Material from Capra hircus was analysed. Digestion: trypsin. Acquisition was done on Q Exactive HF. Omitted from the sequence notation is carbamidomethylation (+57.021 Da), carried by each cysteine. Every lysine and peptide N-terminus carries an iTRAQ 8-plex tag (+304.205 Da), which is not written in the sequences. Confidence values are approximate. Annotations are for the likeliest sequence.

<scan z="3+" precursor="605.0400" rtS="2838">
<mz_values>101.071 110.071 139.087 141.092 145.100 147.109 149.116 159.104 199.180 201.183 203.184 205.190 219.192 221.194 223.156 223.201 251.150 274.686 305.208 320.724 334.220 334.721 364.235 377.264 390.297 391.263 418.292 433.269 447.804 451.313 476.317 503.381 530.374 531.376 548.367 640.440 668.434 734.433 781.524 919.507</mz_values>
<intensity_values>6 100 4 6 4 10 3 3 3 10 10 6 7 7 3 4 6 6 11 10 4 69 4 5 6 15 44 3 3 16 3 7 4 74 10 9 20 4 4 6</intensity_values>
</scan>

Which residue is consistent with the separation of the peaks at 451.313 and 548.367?
The distance between the peaks is 97.054, which fits the residue mass of proline (P), 97.053.

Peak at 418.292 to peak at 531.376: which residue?
The distance between the peaks is 113.084, which fits the residue mass of leucine or isoleucine (L/I), 113.084.

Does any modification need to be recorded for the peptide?
No modification to report.

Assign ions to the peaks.
451.313 -> y1 +K | 548.367 -> y2 +P | 274.686 -> y2²⁺ | 734.433 -> y4 +EG | 919.507 -> y6 +GQ | 418.292 -> b1 +I | 531.376 -> b2 +L | 668.434 -> b3 +H | 334.721 -> b3²⁺ | 781.524 -> b4 +L | 391.263 -> b4²⁺ | 447.804 -> b5²⁺ +L | 476.317 -> b6²⁺ +G | 390.297 -> a1 | 503.381 -> a2 | 640.440 -> a3 | 251.150 -> int(LH) | 101.071 -> imm(Q) | 110.071 -> imm(H) | 305.208 -> whole tag

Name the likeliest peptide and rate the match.
- ILHLLGQEGPK (prob. 99%)

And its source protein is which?
Coatomer subunit gamma (A0A8C2XYG0), residues 617 to 627 (not unique: other genes encoding it, 1).

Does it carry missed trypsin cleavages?
No site was missed.